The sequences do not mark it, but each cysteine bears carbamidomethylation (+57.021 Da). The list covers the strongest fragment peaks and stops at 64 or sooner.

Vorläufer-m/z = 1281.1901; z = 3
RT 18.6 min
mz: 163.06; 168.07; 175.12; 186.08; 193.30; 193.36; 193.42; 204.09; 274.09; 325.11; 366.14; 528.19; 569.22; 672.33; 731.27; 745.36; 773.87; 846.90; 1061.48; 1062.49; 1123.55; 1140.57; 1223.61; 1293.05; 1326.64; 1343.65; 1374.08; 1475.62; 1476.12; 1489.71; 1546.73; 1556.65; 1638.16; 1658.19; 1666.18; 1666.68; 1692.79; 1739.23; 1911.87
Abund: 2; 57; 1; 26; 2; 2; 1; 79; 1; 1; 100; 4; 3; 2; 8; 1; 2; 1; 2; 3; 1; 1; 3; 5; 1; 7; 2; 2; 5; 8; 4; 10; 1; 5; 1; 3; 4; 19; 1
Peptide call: no reliable match
Neutral mass: 3840.548 Da

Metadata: The digesting enzyme was trypsin. Fragmentation was carried out by HCD.